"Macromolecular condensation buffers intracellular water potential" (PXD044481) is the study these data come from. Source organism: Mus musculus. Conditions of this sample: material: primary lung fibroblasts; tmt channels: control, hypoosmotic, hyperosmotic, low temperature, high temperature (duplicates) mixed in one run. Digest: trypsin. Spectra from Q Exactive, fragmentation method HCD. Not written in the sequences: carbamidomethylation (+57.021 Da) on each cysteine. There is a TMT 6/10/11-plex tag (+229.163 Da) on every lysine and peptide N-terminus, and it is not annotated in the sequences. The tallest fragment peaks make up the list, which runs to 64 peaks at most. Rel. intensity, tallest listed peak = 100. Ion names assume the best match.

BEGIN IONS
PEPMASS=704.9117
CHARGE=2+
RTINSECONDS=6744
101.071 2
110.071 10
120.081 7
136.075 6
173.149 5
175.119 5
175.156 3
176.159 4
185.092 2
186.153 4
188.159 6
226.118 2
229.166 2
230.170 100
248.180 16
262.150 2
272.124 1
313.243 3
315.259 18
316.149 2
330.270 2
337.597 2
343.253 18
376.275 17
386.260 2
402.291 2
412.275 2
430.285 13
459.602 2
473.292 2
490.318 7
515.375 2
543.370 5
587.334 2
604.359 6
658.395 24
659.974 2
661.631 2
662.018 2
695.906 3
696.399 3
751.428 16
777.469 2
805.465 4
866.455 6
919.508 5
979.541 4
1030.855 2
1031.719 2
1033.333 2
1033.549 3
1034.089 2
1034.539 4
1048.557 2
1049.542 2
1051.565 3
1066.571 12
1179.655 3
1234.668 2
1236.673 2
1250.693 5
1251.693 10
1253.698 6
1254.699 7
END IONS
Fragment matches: 120.081 immonium F; 230.170 intact tag; 315.259 a1; 316.149 SLD internal; 343.253 b1; 376.275 y1; 402.291 a2; 412.275 b2-H2O; 430.285 b2; 473.292 y2-NH3; 490.318 y2; 515.375 a3; 543.370 b3; 587.334 y3-NH3; 604.359 y3; 658.395 b4; 695.906 prec-H2O²⁺; 696.399 prec-NH3²⁺; 751.428 y4; 777.469 a5; 805.465 b5; 866.455 y5; 919.508 b6; 979.541 y6; 1033.549 b7; 1048.557 y7-H2O; 1049.542 y7-NH3; 1066.571 y7
Plausible peptides:
- ISLDFNNK (prob. 0.99)
Modified residues: only the fixed ones
Elemental formula: C58[13C]8H107N13[15N]2O18
Calculated monoisotopic mass: 1407.8128 Da
Protein: Diacylglycerol kinase delta (Dgkd, E9PUQ8)
Position in protein: 778-785
Protein's organism: Mus musculus
Observed mass: 1407.809 Da